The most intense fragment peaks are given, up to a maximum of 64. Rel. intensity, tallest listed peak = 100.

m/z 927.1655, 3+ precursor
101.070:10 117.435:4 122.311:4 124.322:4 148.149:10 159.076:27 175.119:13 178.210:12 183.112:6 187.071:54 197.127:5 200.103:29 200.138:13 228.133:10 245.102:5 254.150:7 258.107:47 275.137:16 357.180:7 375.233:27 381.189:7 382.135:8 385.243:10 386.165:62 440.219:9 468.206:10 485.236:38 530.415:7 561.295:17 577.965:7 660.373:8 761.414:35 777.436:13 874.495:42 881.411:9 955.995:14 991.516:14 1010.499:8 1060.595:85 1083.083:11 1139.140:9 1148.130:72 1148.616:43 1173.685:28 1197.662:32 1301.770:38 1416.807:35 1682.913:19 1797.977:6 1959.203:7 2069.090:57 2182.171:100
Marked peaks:
- Imm-Q, 101.070
- a2, 159.076
- y1, 175.119
- b2, 187.071
- internal AQ, 200.103
- internal QV-CO, 200.138
- internal QV, 228.133
- b3, 258.107
- y3, 375.233
- internal HDK, 381.189
- internal DEH, 382.135
- internal ILSA, 385.243
- b4, 386.165
- b5-NH3, 468.206
- b5, 485.236
- y5, 561.295
- y6, 660.373
- y7, 761.414
- y14++, 777.436
- y8, 874.495
- y17++, 955.995
- y18++, 991.516
- y10, 1060.595
- y20-NH3++, 1083.083
- y21-H2O++, 1139.140
- y21++, 1148.130
- y11, 1173.685
- y22++, 1197.662
- y12, 1301.770
- y13, 1416.807
- y15, 1682.913
- y19, 2069.090
- y20, 2182.171
Match: DAAQVILSAIDEHDKISVLTVADTVR (confident)
Formula: C120H203N33O42; Calculated mass: 2778.4763 Da; Precursor error: -0.6 ppm; Intensity explained: 85%; Cleavages seen: 20 of 25; Precursor neutral mass: 2778.475 Da; Order not shown by the fragments: D1-A2, I10-D11, S17-V18, A22-D23, T24-V25

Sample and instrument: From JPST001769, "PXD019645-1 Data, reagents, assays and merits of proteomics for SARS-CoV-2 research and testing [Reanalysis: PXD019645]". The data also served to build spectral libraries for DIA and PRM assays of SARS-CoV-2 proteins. The peptides result from digestion with trypsin. Spectra were acquired on Orbitrap Fusion Lumos.